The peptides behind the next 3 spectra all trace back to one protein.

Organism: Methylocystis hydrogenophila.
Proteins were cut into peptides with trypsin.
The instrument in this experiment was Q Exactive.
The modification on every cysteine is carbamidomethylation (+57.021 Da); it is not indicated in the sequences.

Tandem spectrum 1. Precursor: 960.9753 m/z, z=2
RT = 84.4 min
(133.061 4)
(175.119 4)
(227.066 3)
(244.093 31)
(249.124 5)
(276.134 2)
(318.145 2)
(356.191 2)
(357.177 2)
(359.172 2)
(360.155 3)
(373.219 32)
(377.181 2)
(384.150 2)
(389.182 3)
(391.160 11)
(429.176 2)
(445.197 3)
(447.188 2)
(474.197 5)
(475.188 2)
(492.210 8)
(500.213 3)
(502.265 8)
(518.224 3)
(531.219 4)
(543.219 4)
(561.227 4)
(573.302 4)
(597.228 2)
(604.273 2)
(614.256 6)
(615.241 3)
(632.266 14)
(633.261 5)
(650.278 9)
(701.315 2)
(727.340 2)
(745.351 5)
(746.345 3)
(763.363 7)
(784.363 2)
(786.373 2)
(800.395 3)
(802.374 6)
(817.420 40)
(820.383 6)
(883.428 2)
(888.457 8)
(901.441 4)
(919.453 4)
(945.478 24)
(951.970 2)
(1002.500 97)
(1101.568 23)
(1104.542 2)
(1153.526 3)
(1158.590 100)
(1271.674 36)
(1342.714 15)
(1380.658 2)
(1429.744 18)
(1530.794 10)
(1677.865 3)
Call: DQFTSALGVGGAPFAEPTR
Match confidence: 99%
Runners-up: none found
Fragment matches: 175.119 = y1; 227.066 = b2-NH3; 244.093 = b2; 249.124 = internal-FT; 276.134 = internal-QF; 356.191 = y3-NH3; 359.172 = internal-QFT-H2O; 373.219 = y3; 377.181 = internal-QFT; 391.160 = b3; 474.197 = b4-H2O; 492.210 = b4; 502.265 = y4; 561.227 = b5-H2O; 573.302 = y5; 632.266 = b6-H2O; 650.278 = b6; 745.351 = b7-H2O; 763.363 = b7; 800.395 = y7-NH3; 802.374 = b8-H2O; 817.420 = y7; 820.383 = b8; 888.457 = y8; 901.441 = b9-H2O; 919.453 = b9; 945.478 = y9; 951.970 = p-H2O²⁺; 1002.500 = y10; 1101.568 = y11; 1104.542 = b12; 1158.590 = y12; 1271.674 = y13; 1342.714 = y14; 1429.744 = y15; 1530.794 = y16; 1677.865 = y17
Looks chimeric with: GDLAALNITHETFFSER [z=2] - 357.177 = b4; 786.373 = y6; 1153.526 = y9; 1380.658 = y11

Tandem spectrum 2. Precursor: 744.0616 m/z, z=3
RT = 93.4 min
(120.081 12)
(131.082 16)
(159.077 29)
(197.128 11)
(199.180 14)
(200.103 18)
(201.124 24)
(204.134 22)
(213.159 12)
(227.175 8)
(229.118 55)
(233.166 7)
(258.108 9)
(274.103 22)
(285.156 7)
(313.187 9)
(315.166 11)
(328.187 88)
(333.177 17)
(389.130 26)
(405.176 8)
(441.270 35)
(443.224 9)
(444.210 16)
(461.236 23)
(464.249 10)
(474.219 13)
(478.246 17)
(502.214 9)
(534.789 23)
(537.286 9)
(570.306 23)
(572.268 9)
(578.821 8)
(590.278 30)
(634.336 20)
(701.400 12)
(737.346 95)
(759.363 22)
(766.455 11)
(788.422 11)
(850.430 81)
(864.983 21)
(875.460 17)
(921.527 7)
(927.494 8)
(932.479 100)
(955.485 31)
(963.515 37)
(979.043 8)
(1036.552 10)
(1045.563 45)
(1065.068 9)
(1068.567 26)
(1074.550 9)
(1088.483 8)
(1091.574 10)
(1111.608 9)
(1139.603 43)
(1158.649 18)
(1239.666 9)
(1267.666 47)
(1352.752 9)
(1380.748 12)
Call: TGDDITRPVLAQIIFEQEGK
Match confidence: 99%
Runners-up: none found
Fragment matches: 120.081 = immonium F; 131.082 = a2; 159.077 = b2; 197.128 = internal-PV; 199.180 = internal-II-CO; 200.103 = internal-AQ; 204.134 = y2; 213.159 = internal-VL; 227.175 = internal-II; 258.108 = internal-EQ; 274.103 = b3; 313.187 = internal-LAQ; 315.166 = y3-H2O; 333.177 = y3; 389.130 = b4; 405.176 = internal-FEQ; 443.224 = y4-H2O; 444.210 = y4-NH3; 461.236 = y4; 474.219 = a5; 478.246 = b9²⁺; 502.214 = b5; 534.789 = b10²⁺; 537.286 = y9-H2O²⁺; 570.306 = b11²⁺; 572.268 = y5-H2O; 590.278 = y5; 634.336 = b12²⁺; 737.346 = y6; 759.363 = b7; 850.430 = y7; 864.983 = y15²⁺; 921.527 = y16²⁺; 927.494 = a9; 955.485 = b9; 963.515 = y8; 979.043 = y17²⁺; 1036.552 = y18²⁺; 1065.068 = y19²⁺; 1068.567 = b10; 1074.550 = y9-NH3; 1091.574 = y9; 1111.608 = a11; 1139.603 = b11; 1239.666 = a12; 1267.666 = b12; 1352.752 = a13; 1380.748 = b13
Looks chimeric with: DIVLIGSSGAELGVR [z=2] - 229.118 = b2; 328.187 = b3; 441.270 = b4; 788.422 = y8; 875.460 = y9; 932.479 = y10; 1045.563 = y11; 1158.649 = y12

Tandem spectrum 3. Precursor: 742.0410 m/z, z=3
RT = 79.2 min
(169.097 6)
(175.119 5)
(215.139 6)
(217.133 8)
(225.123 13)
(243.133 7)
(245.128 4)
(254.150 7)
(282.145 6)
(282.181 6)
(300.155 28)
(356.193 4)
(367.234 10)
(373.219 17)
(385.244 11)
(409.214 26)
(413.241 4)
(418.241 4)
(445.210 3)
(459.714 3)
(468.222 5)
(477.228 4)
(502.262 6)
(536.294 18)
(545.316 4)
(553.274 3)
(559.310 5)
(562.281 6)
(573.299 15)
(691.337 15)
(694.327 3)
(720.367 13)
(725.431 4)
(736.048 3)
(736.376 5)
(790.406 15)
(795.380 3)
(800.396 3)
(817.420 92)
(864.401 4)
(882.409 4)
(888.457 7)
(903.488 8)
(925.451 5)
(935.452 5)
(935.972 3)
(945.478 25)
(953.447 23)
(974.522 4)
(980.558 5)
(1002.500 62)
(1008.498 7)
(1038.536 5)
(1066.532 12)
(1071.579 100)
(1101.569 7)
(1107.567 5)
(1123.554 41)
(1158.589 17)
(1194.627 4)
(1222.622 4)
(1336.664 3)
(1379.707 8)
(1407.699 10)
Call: FRDQFTSALGVGGAPFAEPTR
Match confidence: 99%
Runners-up: none found
Fragment matches: 169.097 = internal-AP; 175.119 = y1; 217.133 = internal-PF-CO; 245.128 = internal-PF; 356.193 = y3-NH3; 373.219 = y3; 409.214 = y7²⁺; 445.210 = internal-PFAE; 468.222 = b8-H2O²⁺; 477.228 = b8²⁺; 502.262 = y4; 553.274 = b10-H2O²⁺; 562.281 = b10²⁺; 573.299 = y5; 694.327 = b5; 720.367 = y6; 795.380 = b6; 800.396 = y7-NH3; 817.420 = y7; 864.401 = b7-H2O; 882.409 = b7; 888.457 = y8; 925.451 = a8; 945.478 = y9; 953.447 = b8; 1002.500 = y10; 1038.536 = a9; 1066.532 = b9; 1101.569 = y11; 1123.554 = b10; 1158.589 = y12; 1194.627 = a11; 1222.622 = b11; 1336.664 = b13; 1379.707 = a14; 1407.699 = b14

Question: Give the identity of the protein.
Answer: Polyhydroxyalkanoate synthesis repressor PhaR (phaR, A0ABX6EFH4, Methylocystis rosea).

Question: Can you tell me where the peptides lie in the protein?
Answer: TGDDITRPVLAQIIFEQEGK (49-68), FRDQFTSALGVGGAPFAEPTR (112-132), DQFTSALGVGGAPFAEPTR (114-132).

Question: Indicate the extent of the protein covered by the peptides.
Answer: The protein has 208 residues and they cover 41 of them (20%).